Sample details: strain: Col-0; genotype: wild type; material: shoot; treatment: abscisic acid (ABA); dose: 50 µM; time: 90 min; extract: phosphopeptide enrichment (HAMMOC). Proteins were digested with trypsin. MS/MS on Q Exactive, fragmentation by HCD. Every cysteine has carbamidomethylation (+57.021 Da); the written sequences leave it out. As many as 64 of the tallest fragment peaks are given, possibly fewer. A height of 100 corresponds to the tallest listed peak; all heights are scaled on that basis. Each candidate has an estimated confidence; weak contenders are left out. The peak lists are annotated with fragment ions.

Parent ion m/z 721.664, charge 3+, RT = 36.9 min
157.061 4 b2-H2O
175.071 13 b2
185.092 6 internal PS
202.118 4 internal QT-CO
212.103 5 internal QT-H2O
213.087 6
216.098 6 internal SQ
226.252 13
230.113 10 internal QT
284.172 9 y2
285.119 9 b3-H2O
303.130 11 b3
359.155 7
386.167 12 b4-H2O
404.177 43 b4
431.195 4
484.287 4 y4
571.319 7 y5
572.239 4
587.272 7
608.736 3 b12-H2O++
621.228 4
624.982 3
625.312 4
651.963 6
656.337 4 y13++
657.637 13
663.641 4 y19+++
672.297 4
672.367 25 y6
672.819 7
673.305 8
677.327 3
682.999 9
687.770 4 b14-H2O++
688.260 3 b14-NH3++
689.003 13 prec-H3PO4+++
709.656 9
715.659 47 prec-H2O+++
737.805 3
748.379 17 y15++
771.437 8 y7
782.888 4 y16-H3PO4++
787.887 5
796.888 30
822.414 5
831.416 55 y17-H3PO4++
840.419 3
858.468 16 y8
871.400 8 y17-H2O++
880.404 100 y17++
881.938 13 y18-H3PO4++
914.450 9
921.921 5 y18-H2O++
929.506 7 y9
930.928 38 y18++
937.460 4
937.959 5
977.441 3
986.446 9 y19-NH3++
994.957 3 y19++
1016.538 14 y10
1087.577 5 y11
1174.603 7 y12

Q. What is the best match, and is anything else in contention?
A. SSQTPS[Phospho]PSHSASASVTSSLHK (near certain, 98%)